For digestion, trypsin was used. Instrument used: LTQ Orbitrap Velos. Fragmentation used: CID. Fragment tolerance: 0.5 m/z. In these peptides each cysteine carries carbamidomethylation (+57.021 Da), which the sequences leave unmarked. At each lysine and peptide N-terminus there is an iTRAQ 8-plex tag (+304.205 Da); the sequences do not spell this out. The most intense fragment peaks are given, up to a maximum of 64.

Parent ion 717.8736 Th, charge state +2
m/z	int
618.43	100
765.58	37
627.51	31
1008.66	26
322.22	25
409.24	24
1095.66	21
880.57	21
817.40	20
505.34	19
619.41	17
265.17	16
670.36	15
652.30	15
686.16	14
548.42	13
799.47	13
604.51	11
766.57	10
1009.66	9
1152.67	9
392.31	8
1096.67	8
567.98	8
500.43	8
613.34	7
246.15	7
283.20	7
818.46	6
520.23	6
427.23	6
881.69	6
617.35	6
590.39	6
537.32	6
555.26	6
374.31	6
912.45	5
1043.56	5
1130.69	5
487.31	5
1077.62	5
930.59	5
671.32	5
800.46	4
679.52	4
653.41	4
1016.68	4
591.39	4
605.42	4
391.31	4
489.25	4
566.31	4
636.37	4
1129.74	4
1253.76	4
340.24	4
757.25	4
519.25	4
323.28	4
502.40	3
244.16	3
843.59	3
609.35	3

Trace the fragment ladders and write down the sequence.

In neutral form, the 2+ precursor at m/z 717.8736 has a mass of 1433.733 Da.

y ions in order from the C-terminus, measured from water plus a proton (19.018):
y2 283.20: +264.18 = a gap, perhaps T + Y
y3 340.24: +57.04 = G
y4 427.23: +86.99 = S
y5 555.26: +128.03 = Q
y6 670.36: +115.10 = D
y7 817.40: +147.04 = F
y8 930.59: +113.19 = L/I
y9 1043.56: +112.97 = L/I
How far from the last y ion to MH+? 391.18 = S with the terminal +304.21

b fragments, read from the N-terminus, starting with one proton (1.007):
b1 392.31: +391.30 = S with the terminal +304.21
b2 505.34: +113.03 = L/I
b3 618.43: +113.09 = L/I
b4 765.58: +147.15 = F
b5 880.57: +114.99 = D
b6 1008.66: +128.09 = Q
b7 1095.66: +87.00 = S
b8 1152.67: +57.01 = G
b9 1253.76: +101.09 = T
Taking water and the last b ion from MH+ leaves 162.97 = Y

The matched sequence, SLIFDQSGTY, has a theoretical mass of 1433.735 Da. Note that the steps do not separate L from I.

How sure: 99%
Peak labels: y(2)-H2O = 265.17, y(2) = 283.20, y(3)-H2O = 322.22, y(3) = 340.24, b(1) = 392.31, y(4)-H2O = 409.24, y(4) = 427.23, b(2)-H2O = 487.31, b(2) = 505.34, y(5)-H2O = 537.32, y(5) = 555.26, a(3) = 590.39, b(3) = 618.43, b(3) M+1 = 619.41, y(6)-H2O = 652.30, y(6)-H2O M+1 = 653.41, y(6) = 670.36, y(6) M+1 = 671.32, b(4) = 765.58, b(4) M+1 = 766.57, y(7)-H2O = 799.47, y(7) = 817.40, y(7) M+1 = 818.46, b(5) = 880.57, b(5) M+1 = 881.69, y(8)-H2O = 912.45, y(8) = 930.59, b(6) = 1008.66, b(6) M+1 = 1009.66, y(9) = 1043.56, b(7)-H2O = 1077.62, b(7) = 1095.66, b(7) M+1 = 1096.67, b(8) = 1152.67, b(9) = 1253.76